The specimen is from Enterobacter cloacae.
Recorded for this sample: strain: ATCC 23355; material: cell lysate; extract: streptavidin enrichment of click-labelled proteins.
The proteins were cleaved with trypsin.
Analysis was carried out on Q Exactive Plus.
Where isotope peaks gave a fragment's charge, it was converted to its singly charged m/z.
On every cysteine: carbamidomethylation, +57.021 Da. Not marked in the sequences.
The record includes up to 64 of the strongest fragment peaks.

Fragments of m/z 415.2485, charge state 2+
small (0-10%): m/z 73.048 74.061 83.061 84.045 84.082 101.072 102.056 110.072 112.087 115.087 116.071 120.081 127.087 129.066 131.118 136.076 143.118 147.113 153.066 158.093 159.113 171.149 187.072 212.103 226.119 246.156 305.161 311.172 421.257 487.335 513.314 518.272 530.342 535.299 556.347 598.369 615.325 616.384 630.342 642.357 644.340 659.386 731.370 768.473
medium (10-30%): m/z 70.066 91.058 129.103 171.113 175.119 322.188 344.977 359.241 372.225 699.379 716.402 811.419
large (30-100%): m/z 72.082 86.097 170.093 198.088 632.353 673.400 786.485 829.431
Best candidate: LGEK[Carbamyl]IAR, 0.90
Molecular formula: C35H64N12O11; Mass error: +0.8 ppm; Share of listed intensity explained: 29%; Backbone bonds with an ion: 6 of 6; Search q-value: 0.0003; From protein: Amidophosphoribosyltransferase (purF, A0A2T4XWX2); Position in protein: 283-289; Species: Enterobacter cloacae; Observed mass: 828.482 Da; Stretches of unproven order: none
Matched peaks:
175.119 → y(1)
246.156 → y(2)
359.241 → y(3)
530.342 → y(4)
659.386 → y(5)
716.402 → y(6)
171.113 → b(2)
158.093 → y(1)-NH3
513.314 → y(4)-NH3
642.357 → y(5)-NH3
699.379 → y(6)-NH3
143.118 → a(2)
84.045 → E-H2O immonium
86.097 → L/I immonium
102.056 → E immonium
112.087 → R-NH3 immonium